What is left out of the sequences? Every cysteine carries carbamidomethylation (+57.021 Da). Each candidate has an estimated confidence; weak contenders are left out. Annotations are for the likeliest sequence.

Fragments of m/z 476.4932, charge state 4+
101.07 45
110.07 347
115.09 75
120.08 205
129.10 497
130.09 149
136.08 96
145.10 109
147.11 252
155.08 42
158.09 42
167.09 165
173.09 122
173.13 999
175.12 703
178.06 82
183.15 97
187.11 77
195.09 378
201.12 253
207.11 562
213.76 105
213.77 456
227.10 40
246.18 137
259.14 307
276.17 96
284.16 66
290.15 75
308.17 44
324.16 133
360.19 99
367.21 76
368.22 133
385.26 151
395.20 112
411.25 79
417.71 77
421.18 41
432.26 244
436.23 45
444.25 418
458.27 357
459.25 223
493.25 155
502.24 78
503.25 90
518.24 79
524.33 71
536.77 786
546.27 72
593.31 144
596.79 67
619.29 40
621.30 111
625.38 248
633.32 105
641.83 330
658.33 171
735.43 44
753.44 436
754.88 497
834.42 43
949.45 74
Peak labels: 101.07 Q immonium; 110.07 H immonium; 158.09 y1-17; 173.13 a2; 175.12 y1; 201.12 b2; 308.17 int(LGH); 324.16 int(PEP); 367.21 a4; 395.20 b4; 421.18 int(GHPE); 436.23 y8^2+; 493.25 y9^2+; 536.77 y10^2+; 593.31 y11^2+; 621.30 b6; 633.32 y12-17^2+; 641.83 y12^2+; 658.33 y6; 754.88 y14^2+
Hits:
1. SLGHPEPLSNGRPQGNSR: confident, 99%
Molecular formula: C78H127N29O27
Monoisotopic mass: 1901.9456 Da
Precursor mass error: -1.0 ppm
Bond coverage: 9 of 17
From protein: Presenilin-1 (PSEN1, P49768)
Order not shown by the fragments: S1-L2, G3-H4, P5-E6, G11-R12, P13-S17

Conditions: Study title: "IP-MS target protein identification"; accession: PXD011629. Experimental condition: material: SDS-PAGE gel band of immunoprecipitate; treatment: immunoprecipitation with monoclonal antibody; extract: antibody pull-down, in-gel digest. The protease here was trypsin. Note that fragmentation was by HCD.